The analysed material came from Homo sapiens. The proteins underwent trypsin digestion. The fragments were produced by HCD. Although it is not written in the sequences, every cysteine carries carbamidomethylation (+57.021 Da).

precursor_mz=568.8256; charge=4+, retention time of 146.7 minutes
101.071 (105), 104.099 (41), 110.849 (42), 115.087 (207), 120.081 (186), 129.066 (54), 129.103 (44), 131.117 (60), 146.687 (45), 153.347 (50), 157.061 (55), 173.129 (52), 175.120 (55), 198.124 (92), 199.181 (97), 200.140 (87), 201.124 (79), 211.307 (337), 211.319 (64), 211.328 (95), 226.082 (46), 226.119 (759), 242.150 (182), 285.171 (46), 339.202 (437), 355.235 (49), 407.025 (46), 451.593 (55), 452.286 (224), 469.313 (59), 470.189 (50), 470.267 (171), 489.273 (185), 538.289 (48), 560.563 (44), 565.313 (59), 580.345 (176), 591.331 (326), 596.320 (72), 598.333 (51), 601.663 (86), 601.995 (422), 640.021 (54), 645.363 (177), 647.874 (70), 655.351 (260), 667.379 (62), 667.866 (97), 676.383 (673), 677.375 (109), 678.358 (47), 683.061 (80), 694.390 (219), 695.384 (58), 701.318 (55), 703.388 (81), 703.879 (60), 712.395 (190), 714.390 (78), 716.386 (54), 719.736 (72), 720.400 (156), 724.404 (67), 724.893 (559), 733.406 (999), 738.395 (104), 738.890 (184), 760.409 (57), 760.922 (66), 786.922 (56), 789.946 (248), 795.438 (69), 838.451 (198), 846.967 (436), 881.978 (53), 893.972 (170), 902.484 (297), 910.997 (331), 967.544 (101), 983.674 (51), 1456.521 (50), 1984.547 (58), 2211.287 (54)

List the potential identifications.
PQLLQNINGIIEAFRRYAR
Conf.: confident

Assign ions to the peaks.
- 101.071: imm(Q)
- 120.081: imm(F)
- 175.120: y1
- 198.124: a2
- 226.119: b2
- 242.150: internal QL
- 339.202: b3
- 355.235: internal QLL
- 452.286: b4
- 470.267: y7++
- 489.273: y12+++
- 580.345: b5
- 591.331: y9++
- 645.363: y16+++
- 647.874: y10++
- 667.379: y11-H2O++
- 667.866: y11-NH3++
- 676.383: y11++
- 683.061: y17+++
- 694.390: b6
- 724.404: y12-H2O++
- 724.893: y12-NH3++
- 733.406: y12++
- 789.946: y13++
- 838.451: y14-NH3++
- 846.967: y14++
- 902.484: y15-NH3++
- 910.997: y15++
- 967.544: y16++

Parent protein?
Cornulin (CRNN, Q9UBG3), residues 2 to 20.

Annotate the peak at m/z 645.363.
m/z 645.363, ion y16+++, the last 16 residues (LQNINGIIEAFRRYAR), charge 3+.